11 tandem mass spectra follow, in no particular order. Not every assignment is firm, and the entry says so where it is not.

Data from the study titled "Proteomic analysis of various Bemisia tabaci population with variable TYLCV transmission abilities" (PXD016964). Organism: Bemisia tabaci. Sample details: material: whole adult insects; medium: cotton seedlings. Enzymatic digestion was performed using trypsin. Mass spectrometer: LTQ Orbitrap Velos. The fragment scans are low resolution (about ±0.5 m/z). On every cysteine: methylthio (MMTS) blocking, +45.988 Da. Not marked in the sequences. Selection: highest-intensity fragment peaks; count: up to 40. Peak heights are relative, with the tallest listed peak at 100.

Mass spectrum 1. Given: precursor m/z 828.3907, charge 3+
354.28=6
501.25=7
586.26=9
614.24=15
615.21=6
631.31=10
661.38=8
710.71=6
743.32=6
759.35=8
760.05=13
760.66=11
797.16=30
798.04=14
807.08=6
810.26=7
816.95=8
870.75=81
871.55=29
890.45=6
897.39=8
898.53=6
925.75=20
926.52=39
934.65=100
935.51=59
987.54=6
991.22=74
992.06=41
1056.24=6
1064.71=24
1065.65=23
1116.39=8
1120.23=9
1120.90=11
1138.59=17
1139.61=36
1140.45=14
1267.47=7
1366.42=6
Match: GFCFIQFDDDSVAYQVLKDPK with an M+2 precursor (85%)
Ions assigned:
- b3, 354.28
- b4, 501.25
- a5, 586.26
- b5, 614.24
- b5 M+1, 615.21
- b11^2+ or y17^3+, 661.38
- b12^2+, 710.71
- y19^3+, 760.05
- y14^2+, 797.16
- y15^2+, 870.75
- y16^2+, 934.65
- b8-NH3, 987.54
- y17^2+, 991.22
- y18^2+, 1064.71

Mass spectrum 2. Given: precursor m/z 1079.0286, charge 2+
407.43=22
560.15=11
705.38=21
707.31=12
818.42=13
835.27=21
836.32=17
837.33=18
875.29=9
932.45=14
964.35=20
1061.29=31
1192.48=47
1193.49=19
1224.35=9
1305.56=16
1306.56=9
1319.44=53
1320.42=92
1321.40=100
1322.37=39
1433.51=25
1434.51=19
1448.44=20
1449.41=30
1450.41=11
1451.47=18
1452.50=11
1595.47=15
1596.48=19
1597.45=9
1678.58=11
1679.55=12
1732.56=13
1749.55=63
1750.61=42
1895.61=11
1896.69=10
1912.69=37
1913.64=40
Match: TMDEFVQIMENLNLAYPK with an M+1 precursor (99%)
Ions assigned:
- y6, 705.38
- y7, 818.42
- y8, 932.45
- b8, 964.35
- y9, 1061.29
- y10, 1192.48
- y10 M+1, 1193.49
- b10, 1224.35
- y11, 1305.56
- y11 M+1, 1306.56
- b11-H2O, 1320.42
- b11-NH3, 1321.40
- b11-NH3 M+1, 1322.37
- y12 or b12-H2O, 1433.51
- b12, 1451.47
- b12 M+1, 1452.50
- b14, 1678.58
- y14, 1679.55
- b15-NH3, 1732.56
- b15, 1749.55
- b15 M+1, 1750.61
- b16-NH3, 1895.61
- b16-NH3 M+1, 1896.69
- b16, 1912.69
- b16 M+1, 1913.64

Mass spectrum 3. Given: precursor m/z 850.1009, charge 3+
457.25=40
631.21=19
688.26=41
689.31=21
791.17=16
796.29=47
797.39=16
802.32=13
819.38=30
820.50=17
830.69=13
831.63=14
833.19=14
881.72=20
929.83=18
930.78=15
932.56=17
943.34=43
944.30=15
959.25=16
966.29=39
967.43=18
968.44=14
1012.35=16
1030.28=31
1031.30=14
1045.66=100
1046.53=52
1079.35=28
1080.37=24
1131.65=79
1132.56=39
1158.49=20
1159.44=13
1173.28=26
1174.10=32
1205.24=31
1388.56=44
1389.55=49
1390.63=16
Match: HFGDPEIFSKPLVLFMGPWSGGK with an M+2 precursor (99%)
Ions assigned:
- b4, 457.25
- y6, 631.21
- y7, 688.26
- y7 M+1, 689.31
- b14^2+, 791.17
- b7, 796.29
- b7 M+1, 797.39
- y15^2+ or y8-NH3, 802.32
- y8, 819.38
- y8 M+1, 820.50
- b16^2+, 929.83
- y17^2+, 932.56
- b8, 943.34
- b8 M+1, 944.30
- y9, 966.29
- y9 M+1, 967.43
- b9-H2O, 1012.35
- b9, 1030.28
- b9 M+1, 1031.30
- y19^2+, 1045.66
- y10, 1079.35
- y10 M+1, 1080.37
- y21^2+, 1131.65
- b10, 1158.49
- b10 M+1, 1159.44
- y22^2+, 1205.24
- y13, 1388.56

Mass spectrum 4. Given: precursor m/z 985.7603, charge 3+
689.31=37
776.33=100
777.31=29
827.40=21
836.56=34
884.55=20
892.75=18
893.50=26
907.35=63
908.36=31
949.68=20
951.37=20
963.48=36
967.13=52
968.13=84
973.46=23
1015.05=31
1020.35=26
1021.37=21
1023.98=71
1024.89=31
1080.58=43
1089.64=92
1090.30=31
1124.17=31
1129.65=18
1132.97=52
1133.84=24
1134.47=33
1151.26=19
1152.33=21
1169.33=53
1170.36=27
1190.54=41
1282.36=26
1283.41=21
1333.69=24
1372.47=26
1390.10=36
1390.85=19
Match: REDYQLTDISDDGYLCLMSDNGDLR with an M+2 precursor (90%)
Ions assigned:
- y6, 689.31
- y7, 776.33
- y7 M+1, 777.31
- b14-H2O^2+, 827.40
- b14^2+, 836.56
- b15^2+, 892.75
- y8, 907.35
- y8 M+1, 908.36
- y17^2+, 967.13
- y9, 1020.35
- b17^2+, 1023.98
- b18^2+, 1089.64
- b19^2+, 1132.97
- b9, 1134.47
- y10-H2O, 1151.26
- y10-NH3, 1152.33
- y10, 1169.33
- y10 M+1, 1170.36
- b20^2+, 1190.54
- y11, 1282.36
- y11 M+1, 1283.41
- b23^2+, 1333.69
- b24^2+, 1390.10

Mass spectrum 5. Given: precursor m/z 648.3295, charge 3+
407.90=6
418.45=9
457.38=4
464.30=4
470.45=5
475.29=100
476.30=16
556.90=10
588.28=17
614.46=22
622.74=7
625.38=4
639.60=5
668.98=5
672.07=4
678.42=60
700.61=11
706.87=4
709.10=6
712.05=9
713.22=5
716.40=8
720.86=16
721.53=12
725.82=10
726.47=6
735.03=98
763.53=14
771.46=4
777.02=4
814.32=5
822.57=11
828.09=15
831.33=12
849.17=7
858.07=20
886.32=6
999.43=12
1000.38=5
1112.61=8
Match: N[+0.9840]LADEVKDLLDQIGEGGR (95%)
Ions assigned:
- y5, 475.29
- y5 M+1, 476.30
- b10^2+, 556.90
- y6, 588.28
- b11^2+, 614.46
- b6-H2O, 625.38
- b12^2+, 678.42
- y13^2+, 700.61
- y7, 716.40
- b13-H2O^2+, 725.82
- b13^2+, 735.03
- b14^2+, 763.53
- b7, 771.46
- y15^2+, 822.57
- b15^2+, 828.09
- y8, 831.33
- y16^2+, 858.07
- b8, 886.32
- b9, 999.43
- b9 M+1, 1000.38
- b10, 1112.61

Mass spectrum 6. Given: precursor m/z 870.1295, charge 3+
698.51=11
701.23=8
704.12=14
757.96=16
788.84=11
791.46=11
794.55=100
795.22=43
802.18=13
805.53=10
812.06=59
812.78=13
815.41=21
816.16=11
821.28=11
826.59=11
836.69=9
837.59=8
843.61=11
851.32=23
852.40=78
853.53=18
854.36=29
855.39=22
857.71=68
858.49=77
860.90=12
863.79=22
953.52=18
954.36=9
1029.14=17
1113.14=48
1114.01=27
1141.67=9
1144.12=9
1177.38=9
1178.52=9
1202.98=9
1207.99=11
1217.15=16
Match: QPRPAPQQPVQNAPSRPAPSQAQR with an M+2 precursor (55%)
Ions assigned:
- y22^3+, 794.55
- y16^2+, 852.40
- y8, 854.36
- parent-H2O^3+, 863.79
- y19^2+, 1029.14
- y21^2+, 1113.14

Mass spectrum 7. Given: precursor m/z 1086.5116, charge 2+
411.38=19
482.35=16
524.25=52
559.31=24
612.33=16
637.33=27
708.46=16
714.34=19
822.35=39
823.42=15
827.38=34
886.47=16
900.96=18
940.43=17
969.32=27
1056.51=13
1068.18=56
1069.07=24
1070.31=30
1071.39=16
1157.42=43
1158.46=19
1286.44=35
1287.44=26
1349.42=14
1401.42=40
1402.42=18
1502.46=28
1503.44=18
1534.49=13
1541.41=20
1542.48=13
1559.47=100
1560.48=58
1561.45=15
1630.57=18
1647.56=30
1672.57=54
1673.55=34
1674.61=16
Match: AGELQLGTDESTFNAILCSR with an M+1 precursor (99%)
Ions assigned:
- y4, 524.25
- b6, 612.33
- y5, 637.33
- y6, 708.46
- y7, 822.35
- y7 M+1, 823.42
- y16^2+, 900.96
- y8, 969.32
- y9, 1070.31
- y9 M+1, 1071.39
- y10, 1157.42
- y10 M+1, 1158.46
- y11, 1286.44
- y11 M+1, 1287.44
- b13, 1349.42
- y12, 1401.42
- y12 M+1, 1402.42
- y13, 1502.46
- y13 M+1, 1503.44
- b15, 1534.49
- y14-H2O, 1541.41
- y14-H2O M+1, 1542.48
- y14, 1559.47
- y14 M+1, 1560.48
- b16-NH3, 1630.57
- b16, 1647.56
- y15, 1672.57
- y15 M+1, 1673.55

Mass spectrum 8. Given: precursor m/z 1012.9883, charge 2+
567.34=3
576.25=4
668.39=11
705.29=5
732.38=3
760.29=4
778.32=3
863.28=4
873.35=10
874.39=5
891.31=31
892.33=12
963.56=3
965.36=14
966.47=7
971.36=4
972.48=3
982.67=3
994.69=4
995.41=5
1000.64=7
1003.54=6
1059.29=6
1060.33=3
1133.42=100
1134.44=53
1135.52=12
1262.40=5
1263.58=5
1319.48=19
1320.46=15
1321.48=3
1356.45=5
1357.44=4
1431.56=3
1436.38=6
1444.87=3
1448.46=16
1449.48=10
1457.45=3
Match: FEADIEGEPAPTVTWAYK with an M+1 precursor (90%)
Ions assigned:
- b5, 576.25
- y5, 668.39
- b6, 705.29
- a8, 863.28
- b8-H2O, 873.35
- b8, 891.31
- b8 M+1, 892.33
- y8, 965.36
- y8 M+1, 966.47
- parent-H2O^2+, 1003.54
- b10, 1059.29
- b10 M+1, 1060.33
- y10, 1133.42
- y10 M+1, 1134.44
- y11, 1262.40
- y11 M+1, 1263.58
- y12, 1319.48
- y12 M+1, 1320.46
- b13, 1356.45
- b13 M+1, 1357.44
- y13-NH3, 1431.56
- y13, 1448.46
- y13 M+1, 1449.48
- b14, 1457.45

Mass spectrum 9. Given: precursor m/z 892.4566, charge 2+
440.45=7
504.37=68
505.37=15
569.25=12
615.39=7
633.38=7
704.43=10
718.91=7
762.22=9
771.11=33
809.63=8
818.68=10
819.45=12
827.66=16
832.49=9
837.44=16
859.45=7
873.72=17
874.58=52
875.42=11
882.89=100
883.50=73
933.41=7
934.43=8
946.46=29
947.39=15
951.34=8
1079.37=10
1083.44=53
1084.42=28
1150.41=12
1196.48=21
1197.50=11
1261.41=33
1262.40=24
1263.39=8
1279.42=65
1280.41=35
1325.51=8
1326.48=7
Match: ELSQEIHNQAEPFLK with an M+1 precursor (99%)
Ions assigned:
- y4, 504.37
- y4 M+1, 505.37
- b5-H2O, 569.25
- y5-H2O, 615.39
- y5, 633.38
- y6, 704.43
- y13^2+, 771.11
- y14^2+, 827.66
- y7, 832.49
- b7, 837.44
- parent-H2O^2+, 882.89
- b8-H2O, 933.41
- b8-NH3, 934.43
- y8, 946.46
- y8 M+1, 947.39
- b8, 951.34
- b9, 1079.37
- y9, 1083.44
- y9 M+1, 1084.42
- b10, 1150.41
- y10, 1196.48
- y10 M+1, 1197.50
- b11-H2O, 1261.41
- b11-H2O M+1, 1262.40
- b11, 1279.42
- b11 M+1, 1280.41
- y11, 1325.51
- y11 M+1, 1326.48

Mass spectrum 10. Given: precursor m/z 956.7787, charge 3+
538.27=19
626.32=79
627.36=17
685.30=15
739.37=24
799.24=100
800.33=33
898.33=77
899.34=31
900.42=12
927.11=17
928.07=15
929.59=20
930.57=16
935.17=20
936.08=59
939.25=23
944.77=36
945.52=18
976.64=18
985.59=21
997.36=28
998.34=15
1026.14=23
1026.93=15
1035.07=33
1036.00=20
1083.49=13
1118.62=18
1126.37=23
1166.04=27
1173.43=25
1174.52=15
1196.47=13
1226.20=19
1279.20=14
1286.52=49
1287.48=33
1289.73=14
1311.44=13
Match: FYFGDKPIDLDNTSQEVVNM[+15.9949]FTDR with an M+1 precursor (98%)
Ions assigned:
- y4, 538.27
- y5, 685.30
- y6, 799.24
- y6 M+1, 800.33
- y7, 898.33
- y7 M+1, 899.34
- b16^2+, 936.08
- b17^2+, 985.59
- y8, 997.36
- y8 M+1, 998.34
- b18-H2O^2+, 1026.14
- b18^2+, 1035.07
- y9, 1126.37
- b20^2+, 1166.04
- b10, 1196.47
- y22^2+, 1279.20
- b22^2+, 1289.73
- b11, 1311.44

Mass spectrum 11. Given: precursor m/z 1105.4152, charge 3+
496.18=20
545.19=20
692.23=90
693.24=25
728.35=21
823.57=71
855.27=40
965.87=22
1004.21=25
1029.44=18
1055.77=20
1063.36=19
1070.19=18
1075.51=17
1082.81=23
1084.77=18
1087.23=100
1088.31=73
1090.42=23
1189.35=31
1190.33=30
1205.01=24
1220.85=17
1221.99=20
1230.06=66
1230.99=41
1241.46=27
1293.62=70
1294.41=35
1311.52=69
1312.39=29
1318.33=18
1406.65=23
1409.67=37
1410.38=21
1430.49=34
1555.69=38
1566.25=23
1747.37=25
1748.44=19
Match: NQVIDGTPCDDENNSVCVEGQCYPVGCDR with an M+1 precursor (85%)
Ions assigned:
- y4, 496.18
- b10^2+, 545.19
- y6, 692.23
- y6 M+1, 693.24
- b7, 728.35
- y7, 855.27
- y8, 1004.21
- y18^2+, 1055.77
- b19^2+, 1063.36
- b20-H2O^2+ or b20-NH3^2+, 1082.81
- y10, 1189.35
- y10 M+1, 1190.33
- b22-H2O^2+, 1220.85
- b22^2+, 1230.06
- y22^2+, 1293.62
- b23^2+, 1311.52
- y11, 1318.33
- b25^2+, 1409.67